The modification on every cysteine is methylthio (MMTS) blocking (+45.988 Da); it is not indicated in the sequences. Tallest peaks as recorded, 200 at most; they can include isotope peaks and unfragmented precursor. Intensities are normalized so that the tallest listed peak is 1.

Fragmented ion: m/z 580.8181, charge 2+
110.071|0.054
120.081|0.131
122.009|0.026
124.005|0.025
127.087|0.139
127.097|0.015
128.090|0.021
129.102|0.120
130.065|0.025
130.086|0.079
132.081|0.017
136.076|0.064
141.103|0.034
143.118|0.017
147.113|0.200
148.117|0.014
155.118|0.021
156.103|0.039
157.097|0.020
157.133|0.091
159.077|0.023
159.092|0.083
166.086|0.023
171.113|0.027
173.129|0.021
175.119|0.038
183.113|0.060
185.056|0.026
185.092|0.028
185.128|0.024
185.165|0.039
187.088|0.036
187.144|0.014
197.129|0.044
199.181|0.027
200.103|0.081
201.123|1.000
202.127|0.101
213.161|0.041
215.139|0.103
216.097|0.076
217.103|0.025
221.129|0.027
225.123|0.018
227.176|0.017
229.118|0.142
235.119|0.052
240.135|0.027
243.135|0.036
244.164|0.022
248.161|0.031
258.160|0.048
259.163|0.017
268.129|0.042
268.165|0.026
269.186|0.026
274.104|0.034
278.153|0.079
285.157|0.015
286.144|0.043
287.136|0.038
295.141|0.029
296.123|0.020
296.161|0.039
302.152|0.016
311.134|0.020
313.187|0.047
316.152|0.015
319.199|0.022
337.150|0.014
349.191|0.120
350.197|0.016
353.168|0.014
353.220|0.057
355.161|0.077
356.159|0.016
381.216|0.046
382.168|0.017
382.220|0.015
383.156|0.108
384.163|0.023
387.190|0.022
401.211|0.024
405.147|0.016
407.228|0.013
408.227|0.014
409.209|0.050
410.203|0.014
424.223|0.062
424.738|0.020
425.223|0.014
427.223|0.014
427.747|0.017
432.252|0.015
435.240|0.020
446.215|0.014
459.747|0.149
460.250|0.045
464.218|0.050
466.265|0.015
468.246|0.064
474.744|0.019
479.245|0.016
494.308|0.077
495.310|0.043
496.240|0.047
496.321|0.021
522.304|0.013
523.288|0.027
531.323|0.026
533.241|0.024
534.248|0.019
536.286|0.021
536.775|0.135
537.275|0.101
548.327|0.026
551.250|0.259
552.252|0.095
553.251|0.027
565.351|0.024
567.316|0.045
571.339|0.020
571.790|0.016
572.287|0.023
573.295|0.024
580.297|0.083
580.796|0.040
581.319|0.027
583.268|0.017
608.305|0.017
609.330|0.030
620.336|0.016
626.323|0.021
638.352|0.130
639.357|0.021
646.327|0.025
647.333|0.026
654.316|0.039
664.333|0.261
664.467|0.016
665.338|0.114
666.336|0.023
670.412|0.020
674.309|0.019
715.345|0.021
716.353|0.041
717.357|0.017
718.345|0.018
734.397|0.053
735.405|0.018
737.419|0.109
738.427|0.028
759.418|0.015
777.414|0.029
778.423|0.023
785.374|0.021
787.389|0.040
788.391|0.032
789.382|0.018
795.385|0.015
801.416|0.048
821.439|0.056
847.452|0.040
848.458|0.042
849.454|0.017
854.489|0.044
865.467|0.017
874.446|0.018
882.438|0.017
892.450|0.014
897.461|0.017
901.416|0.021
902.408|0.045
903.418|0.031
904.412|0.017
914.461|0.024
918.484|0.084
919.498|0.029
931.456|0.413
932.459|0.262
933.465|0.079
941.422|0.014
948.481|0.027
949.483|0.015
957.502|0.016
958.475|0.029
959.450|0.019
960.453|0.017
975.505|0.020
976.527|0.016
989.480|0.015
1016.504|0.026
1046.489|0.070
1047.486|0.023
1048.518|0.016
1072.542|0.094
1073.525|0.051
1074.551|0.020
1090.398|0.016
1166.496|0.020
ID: [Gln->pyro-Glu]-QLAQVATFATK
Probability correct: 0.99
PTMs: cyclisation to pyroglutamate on the N-terminus; Calculated mass: 1159.6237 Da; Matched intensity: 14%; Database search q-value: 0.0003; Order not fixed by the main ion series: Q1-L2
Explained peaks: y1 = 147.113 | F immonium = 120.081 | y6 = 638.352 | y1-H2O = 129.102 | y7 = 737.419 | y1-NH3 = 130.086 | b3-H2O = 278.153 | b4 = 424.223 | y5 = 567.316 | a2 = 197.129 | y8-NH3 = 848.458 | b3 = 296.161 | y2 = 248.161 | y7 M+1 = 738.427 | b5 = 523.288 | a3 = 268.165 | y3 = 319.199 | y6 M+1 = 639.357 | b2 = 225.123 | y6-H2O = 620.336 | y4 = 466.265 | y1 M+1 = 148.117 | b4 M+1 = 425.223

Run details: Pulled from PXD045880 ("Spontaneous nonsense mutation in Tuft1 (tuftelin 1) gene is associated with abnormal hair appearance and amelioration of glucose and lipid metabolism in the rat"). organism=Rattus norvegicus. Cleavage enzyme: trypsin. Instrument = Orbitrap Exploris 480; fragmentation = HCD.